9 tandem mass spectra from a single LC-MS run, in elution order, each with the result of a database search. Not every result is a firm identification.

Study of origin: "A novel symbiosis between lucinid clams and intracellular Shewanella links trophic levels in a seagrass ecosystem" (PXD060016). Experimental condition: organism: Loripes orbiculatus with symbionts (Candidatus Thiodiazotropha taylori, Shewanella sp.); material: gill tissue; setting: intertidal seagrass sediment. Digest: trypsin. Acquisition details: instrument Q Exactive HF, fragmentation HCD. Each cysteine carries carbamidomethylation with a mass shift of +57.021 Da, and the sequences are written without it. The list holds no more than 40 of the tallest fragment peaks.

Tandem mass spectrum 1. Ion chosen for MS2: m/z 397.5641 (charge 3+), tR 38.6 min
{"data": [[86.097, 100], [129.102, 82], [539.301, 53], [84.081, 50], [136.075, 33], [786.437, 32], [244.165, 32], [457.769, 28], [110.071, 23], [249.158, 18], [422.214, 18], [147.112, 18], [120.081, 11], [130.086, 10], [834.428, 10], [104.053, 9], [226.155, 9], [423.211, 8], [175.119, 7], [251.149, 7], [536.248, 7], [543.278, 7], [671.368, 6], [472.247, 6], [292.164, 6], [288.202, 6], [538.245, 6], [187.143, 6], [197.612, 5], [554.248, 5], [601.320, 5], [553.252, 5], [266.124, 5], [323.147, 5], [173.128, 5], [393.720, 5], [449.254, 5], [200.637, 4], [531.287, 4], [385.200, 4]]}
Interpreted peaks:
147.112 y1
244.165 y2
601.320 y5
786.437 y7
393.720 y7 2+
457.769 y8 2+
539.301 y9 2+
834.428 b7
129.102 y1-H2O
130.086 y1-NH3
226.155 y2-H2O
449.254 y8-NH3 2+
249.158 a2
292.164 internal YK
84.081 immonium K-NH3
86.097 immonium L/I
136.075 immonium Y
First choice: IYKGKDELPK
Probability: 0.98
Formula: C55H91N13O16
Error: -0.2 ppm

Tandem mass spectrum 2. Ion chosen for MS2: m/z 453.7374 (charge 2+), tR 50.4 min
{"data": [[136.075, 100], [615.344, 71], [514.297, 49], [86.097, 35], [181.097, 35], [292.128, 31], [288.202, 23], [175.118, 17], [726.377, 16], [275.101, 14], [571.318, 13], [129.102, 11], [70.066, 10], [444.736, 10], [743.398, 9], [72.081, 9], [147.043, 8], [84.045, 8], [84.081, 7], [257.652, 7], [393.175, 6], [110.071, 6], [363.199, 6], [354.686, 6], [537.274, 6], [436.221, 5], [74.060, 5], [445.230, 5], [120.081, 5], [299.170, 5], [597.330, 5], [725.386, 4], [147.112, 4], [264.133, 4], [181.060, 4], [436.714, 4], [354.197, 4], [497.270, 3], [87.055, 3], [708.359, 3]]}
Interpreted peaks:
175.118 y1
288.202 y2
514.297 y4
257.652 y4 2+
615.344 y5
743.398 y6
292.128 b2
393.175 b3
497.270 y4-NH3
597.330 y5-H2O
299.170 y5-H2O 2+
725.386 y6-H2O
726.377 y6-NH3
363.199 y6-H2O 2+
275.101 b2-NH3
264.133 a2
70.066 immonium P
74.060 immonium T
84.045 immonium E-H2O
86.097 immonium L/I
136.075 immonium Y
First choice: YQTPELR
Probability: 0.90
Formula: C40H63N11O13
Error: -0.5 ppm

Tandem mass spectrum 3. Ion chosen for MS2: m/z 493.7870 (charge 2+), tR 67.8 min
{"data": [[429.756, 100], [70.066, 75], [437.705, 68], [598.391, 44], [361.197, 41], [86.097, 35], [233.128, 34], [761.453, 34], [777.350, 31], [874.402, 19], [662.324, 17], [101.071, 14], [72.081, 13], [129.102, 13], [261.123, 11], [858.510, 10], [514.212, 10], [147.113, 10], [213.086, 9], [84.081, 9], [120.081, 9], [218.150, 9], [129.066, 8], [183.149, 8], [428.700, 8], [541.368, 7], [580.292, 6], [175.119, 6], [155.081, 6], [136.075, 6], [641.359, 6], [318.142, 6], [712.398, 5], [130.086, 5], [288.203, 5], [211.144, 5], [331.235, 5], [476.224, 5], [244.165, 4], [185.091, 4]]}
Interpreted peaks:
147.113 y1
218.150 y2
331.235 y3
541.368 y5
598.391 y6
761.453 y7
858.510 y8
429.756 y8 2+
129.066 b2
129.102 y1-H2O
130.086 y1-NH3
101.071 a2
155.081 internal GP
183.149 internal PL-CO
211.144 internal PL
233.128 internal PY-CO
261.123 internal PY
318.142 internal PYG
70.066 immonium P
84.081 immonium K-NH3
86.097 immonium L/I
136.075 immonium Y
First choice: GAPYGPLLAK
Probability: 0.98
Formula: C47H75N11O12
Error: -0.2 ppm

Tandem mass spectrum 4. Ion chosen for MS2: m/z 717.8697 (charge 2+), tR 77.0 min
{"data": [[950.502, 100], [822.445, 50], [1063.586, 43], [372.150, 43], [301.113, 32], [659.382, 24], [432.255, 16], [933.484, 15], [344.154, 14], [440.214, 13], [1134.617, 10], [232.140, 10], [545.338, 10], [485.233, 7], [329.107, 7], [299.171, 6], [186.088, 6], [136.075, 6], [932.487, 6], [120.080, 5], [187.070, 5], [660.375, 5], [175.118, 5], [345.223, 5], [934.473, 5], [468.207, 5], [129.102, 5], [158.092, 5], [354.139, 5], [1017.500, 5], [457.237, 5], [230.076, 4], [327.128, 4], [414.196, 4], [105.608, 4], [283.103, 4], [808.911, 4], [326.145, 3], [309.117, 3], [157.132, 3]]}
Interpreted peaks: no assignments
First choice: not identified

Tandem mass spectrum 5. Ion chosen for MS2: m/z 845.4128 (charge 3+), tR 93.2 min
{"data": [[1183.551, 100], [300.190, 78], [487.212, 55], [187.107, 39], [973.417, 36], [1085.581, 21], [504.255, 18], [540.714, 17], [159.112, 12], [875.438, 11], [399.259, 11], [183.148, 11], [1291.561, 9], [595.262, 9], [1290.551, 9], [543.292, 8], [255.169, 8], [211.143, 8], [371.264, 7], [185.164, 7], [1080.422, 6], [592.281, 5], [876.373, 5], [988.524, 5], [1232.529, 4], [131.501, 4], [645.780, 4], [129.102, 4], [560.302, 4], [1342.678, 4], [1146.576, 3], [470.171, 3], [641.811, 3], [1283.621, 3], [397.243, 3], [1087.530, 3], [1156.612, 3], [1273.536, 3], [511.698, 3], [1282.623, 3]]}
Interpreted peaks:
560.302 y5
875.438 y8
988.524 y9
1085.581 y10
543.292 y10 2+
1156.612 y11
1342.678 y13
129.102 y1-H2O
First choice: ESSNPYKWSIGEAPLSEVANVEK
Probability: 0.90
Formula: C112H172N28O39
Error: -6.7 ppm

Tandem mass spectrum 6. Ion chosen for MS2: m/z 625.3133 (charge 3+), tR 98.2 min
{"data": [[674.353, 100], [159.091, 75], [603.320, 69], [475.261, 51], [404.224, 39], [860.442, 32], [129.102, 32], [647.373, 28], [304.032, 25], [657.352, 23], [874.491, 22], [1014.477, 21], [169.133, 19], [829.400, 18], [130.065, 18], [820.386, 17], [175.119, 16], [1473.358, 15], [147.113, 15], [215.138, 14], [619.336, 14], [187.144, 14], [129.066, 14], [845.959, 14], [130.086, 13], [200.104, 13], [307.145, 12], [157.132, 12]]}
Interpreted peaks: no assignments
First choice: unassigned

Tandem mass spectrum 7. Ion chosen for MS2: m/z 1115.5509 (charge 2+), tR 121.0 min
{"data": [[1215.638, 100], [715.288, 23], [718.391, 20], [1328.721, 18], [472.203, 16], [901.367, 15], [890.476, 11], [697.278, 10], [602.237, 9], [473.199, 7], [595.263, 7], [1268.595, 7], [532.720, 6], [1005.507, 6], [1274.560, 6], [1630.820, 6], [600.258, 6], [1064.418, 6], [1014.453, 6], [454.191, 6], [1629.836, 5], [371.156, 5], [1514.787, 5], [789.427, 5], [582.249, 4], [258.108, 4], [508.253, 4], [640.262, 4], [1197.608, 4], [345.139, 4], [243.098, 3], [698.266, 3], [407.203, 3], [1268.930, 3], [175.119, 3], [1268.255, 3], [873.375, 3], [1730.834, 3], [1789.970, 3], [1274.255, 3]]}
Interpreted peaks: no assignments
First choice: none found

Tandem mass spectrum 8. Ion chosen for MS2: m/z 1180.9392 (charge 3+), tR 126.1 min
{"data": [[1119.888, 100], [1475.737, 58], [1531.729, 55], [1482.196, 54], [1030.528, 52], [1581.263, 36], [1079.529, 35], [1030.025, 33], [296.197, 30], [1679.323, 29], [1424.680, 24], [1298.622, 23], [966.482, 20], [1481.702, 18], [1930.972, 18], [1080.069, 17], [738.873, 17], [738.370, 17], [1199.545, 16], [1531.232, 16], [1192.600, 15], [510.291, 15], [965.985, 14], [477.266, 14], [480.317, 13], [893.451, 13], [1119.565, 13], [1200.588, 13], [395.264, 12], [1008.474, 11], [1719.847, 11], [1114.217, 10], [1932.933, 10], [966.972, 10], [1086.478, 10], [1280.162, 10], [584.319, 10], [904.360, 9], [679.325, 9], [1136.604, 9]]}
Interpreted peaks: no assignments
First choice: no peptide assigned

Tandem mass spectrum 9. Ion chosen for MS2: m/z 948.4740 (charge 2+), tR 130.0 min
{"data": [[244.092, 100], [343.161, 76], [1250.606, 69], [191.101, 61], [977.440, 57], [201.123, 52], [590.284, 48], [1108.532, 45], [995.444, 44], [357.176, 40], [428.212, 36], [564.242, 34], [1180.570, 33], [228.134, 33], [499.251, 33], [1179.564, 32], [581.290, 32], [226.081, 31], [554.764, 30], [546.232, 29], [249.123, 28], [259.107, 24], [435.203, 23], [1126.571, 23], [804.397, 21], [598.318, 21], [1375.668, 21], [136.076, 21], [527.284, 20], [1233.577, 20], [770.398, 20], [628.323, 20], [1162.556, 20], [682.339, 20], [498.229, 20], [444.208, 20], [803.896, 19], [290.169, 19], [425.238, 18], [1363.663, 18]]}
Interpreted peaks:
191.101 y2
290.169 y3
995.444 b9
1108.532 b10
1179.564 b11
1250.606 b12
1363.663 b13
628.323 y6-H2O
770.398 y8-H2O
259.107 b2-H2O
564.242 b5-H2O
977.440 b9-H2O
1162.556 b11-NH3
1233.577 b12-NH3
249.123 a2
343.161 internal ENV
357.176 internal INE
428.212 internal AINE
444.208 internal NEVT
1180.570 b11 iso1
First choice: EFGFTAENVLAAINEVTA
Probability: 0.90
Formula: C85H130N20O29
Error: +1.2 ppm